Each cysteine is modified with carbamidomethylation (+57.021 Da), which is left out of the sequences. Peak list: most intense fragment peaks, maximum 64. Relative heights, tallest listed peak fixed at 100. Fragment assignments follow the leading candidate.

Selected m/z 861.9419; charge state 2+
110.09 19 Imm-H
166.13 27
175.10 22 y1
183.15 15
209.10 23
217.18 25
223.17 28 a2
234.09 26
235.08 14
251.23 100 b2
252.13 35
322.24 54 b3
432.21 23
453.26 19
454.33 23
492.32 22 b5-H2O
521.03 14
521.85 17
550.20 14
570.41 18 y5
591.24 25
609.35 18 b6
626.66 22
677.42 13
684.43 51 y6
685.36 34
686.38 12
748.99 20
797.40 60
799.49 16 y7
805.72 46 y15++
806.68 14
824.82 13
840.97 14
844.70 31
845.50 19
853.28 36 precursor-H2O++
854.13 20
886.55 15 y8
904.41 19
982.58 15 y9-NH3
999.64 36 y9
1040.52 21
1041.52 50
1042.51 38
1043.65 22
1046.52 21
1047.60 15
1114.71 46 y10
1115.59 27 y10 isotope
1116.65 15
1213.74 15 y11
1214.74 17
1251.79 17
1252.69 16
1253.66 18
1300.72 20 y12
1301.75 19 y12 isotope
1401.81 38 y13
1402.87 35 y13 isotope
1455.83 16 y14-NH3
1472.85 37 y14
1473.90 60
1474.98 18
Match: LHATSVDLSDNPLGQR
P(correct): 0.99
Modified residues: none; Theoretical neutral mass: 1721.8697 Da; Precursor error: -0.2 ppm; Explained intensity: 45%; Cleavages seen: 12 of 15; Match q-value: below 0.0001; Precursor neutral mass: 1721.869 Da; Residues whose order the peaks leave open: P12-Q15

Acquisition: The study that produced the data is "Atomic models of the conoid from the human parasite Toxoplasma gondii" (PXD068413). The sample originates from Toxoplasma gondii. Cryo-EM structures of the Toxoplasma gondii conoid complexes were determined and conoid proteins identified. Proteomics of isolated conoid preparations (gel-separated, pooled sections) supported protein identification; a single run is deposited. Digested with trypsin. Spectrometer: Orbitrap Eclipse. Low-resolution MS/MS; allow 0.5 m/z on fragment masses.